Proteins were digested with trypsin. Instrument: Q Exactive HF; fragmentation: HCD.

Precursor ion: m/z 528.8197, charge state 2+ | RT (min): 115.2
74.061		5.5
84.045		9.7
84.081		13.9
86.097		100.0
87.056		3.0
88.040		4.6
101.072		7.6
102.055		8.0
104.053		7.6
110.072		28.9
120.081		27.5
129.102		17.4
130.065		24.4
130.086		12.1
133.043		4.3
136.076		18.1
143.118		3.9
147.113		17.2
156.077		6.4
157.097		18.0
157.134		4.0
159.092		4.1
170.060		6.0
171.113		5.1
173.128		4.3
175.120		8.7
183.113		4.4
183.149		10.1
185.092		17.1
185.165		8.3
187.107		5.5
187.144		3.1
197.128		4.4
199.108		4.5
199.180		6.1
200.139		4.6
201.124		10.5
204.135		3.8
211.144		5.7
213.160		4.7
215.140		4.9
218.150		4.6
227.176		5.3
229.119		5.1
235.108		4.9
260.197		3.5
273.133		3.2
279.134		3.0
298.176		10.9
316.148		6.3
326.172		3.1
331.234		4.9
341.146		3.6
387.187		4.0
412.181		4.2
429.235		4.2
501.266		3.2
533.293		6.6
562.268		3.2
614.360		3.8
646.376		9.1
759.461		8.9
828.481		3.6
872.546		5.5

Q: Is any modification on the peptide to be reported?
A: No modifications to list.

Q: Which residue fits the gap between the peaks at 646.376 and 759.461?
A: Gap of 113.085 observed, consistent with residue mass 113.084 for leucine or isoleucine (L/I).

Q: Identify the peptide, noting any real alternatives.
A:
1. SPLLISDLAK, probability 99%

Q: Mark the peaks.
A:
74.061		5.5 [unassigned]
84.045		9.7 [unassigned]
84.081		13.9 [immonium K-NH3]
86.097		100.0 [immonium L/I]
87.056		3.0 [unassigned]
88.040		4.6 [immonium D]
101.072		7.6 [unassigned]
102.055		8.0 [unassigned]
104.053		7.6 [unassigned]
110.072		28.9 [unassigned]
120.081		27.5 [unassigned]
129.102		17.4 [y_1-H2O+]
130.065		24.4 [unassigned]
130.086		12.1 [y_1-NH3+]
133.043		4.3 [unassigned]
136.076		18.1 [unassigned]
143.118		3.9 [unassigned]
147.113		17.2 [y_1+]
156.077		6.4 [unassigned]
157.097		18.0 [a_2+]
157.134		4.0 [unassigned]
159.092		4.1 [unassigned]
170.060		6.0 [unassigned]
171.113		5.1 [unassigned]
173.128		4.3 [unassigned]
175.120		8.7 [unassigned]
183.113		4.4 [unassigned]
183.149		10.1 [unassigned]
185.092		17.1 [b_2+]
185.165		8.3 [unassigned]
187.107		5.5 [unassigned]
187.144		3.1 [unassigned]
197.128		4.4 [unassigned]
199.108		4.5 [unassigned]
199.180		6.1 [unassigned]
200.139		4.6 [y_2-H2O+]
201.124		10.5 [y_2-NH3+]
204.135		3.8 [unassigned]
211.144		5.7 [unassigned]
213.160		4.7 [unassigned]
215.140		4.9 [unassigned]
218.150		4.6 [y_2+]
227.176		5.3 [unassigned]
229.119		5.1 [unassigned]
235.108		4.9 [unassigned]
260.197		3.5 [unassigned]
273.133		3.2 [unassigned]
279.134		3.0 [unassigned]
298.176		10.9 [b_3+]
316.148		6.3 [ISD internal]
326.172		3.1 [unassigned]
331.234		4.9 [y_3+]
341.146		3.6 [unassigned]
387.187		4.0 [SDLA internal]
412.181		4.2 [unassigned]
429.235		4.2 [y_4-NH3+]
501.266		3.2 [unassigned]
533.293		6.6 [y_5+]
562.268		3.2 [unassigned]
614.360		3.8 [unassigned]
646.376		9.1 [y_6+]
759.461		8.9 [y_7+]
828.481		3.6 [unassigned]
872.546		5.5 [y_8+]

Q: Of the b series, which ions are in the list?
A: b2 and b3.

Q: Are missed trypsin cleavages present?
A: No missed sites.

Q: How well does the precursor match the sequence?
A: Theoretical m/z 528.8186; mass error +2.1 ppm.

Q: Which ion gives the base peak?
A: The peak at m/z 86.097 belongs to immonium L/I, i.e. the immonium ion of leucine or isoleucine.